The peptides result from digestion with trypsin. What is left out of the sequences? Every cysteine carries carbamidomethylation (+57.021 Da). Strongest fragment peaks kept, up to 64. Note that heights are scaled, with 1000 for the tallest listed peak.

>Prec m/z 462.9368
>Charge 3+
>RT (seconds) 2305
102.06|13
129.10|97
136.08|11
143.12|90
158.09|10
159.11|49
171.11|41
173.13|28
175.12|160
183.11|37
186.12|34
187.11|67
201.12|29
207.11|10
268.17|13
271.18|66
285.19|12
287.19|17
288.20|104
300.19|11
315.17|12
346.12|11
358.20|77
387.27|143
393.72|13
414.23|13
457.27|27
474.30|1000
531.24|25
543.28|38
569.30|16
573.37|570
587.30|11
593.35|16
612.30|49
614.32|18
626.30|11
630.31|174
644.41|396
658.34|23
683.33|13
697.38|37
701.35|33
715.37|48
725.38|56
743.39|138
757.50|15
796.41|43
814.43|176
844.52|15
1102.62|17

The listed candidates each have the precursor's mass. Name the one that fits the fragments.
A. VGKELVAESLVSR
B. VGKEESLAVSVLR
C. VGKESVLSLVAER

Answer: B

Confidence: 0.99
Peak annotations:
102.06 → imm. E
129.10 → a2
143.12 → int. AV-CO
158.09 → y1-NH3
159.11 → int. VS-CO
171.11 → int. AV
173.13 → int. SL-CO
175.12 → y1
183.11 → int. SL-H2O
186.12 → int. GK
187.11 → int. VS
201.12 → int. SL
268.17 → b3-NH3
271.18 → y2-NH3
285.19 → b3
287.19 → y5++
288.20 → y2
300.19 → int. SVL
315.17 → int. GKE
346.12 → int. EES
387.27 → y3
414.23 → b4
457.27 → y4-NH3
474.30 → y4
543.28 → b5
573.37 → y5
612.30 → b6-H2O
630.31 → b6
644.41 → y6
725.38 → b7-H2O
743.39 → b7
757.50 → y7
796.41 → b8-H2O
814.43 → b8
844.52 → y8
1102.62 → y10